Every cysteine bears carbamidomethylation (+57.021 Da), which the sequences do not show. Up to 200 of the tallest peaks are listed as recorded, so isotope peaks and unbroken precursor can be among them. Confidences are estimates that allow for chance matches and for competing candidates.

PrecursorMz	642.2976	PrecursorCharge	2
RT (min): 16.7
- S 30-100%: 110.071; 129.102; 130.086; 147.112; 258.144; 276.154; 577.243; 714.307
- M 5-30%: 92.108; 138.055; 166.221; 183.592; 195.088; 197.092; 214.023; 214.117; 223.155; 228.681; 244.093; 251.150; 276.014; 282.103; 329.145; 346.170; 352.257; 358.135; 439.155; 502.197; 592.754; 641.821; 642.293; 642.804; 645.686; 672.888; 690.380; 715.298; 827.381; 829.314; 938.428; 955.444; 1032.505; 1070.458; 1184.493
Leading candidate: VNDQLHGEDEK (99%)
Modifications: none
Error: +1.3 ppm
Backbone bonds with an ion: 8 of 10
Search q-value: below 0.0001
Source protein: Innexin (inx, A0A8S3PTP2)
Location: 332-342
Taxon: Mytilus edulis
Measured neutral mass: 1282.581 Da
Residues the ladder does not order: G7-D9
Ions assigned: 110.071 imm(H), 129.102 y1-H2O, 130.086 y1-NH3, 147.112 y1, 195.088 int HG, 197.092 b2-NH3, 214.117 b2, 223.155 int LH-CO, 244.093 int DQ, 251.150 int LH, 258.144 y2-H2O, 276.154 y2, 329.145 b3, 358.135 int NDQ, 439.155 int HGED, 577.243 y5, 592.754 y10 2+, 642.293 precursor 2+, 714.307 y6, 827.381 y7, 938.428 y8-NH3, 955.444 y8, 1070.458 y9

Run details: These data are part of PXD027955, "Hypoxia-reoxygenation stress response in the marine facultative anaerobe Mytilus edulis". Species sampled: Mytilus edulis. Conditions of this sample: material: digestive gland mitochondria; extract: phosphoprotein enrichment; treatment: normoxic control. Protease used: trypsin. Acquired on Q Exactive.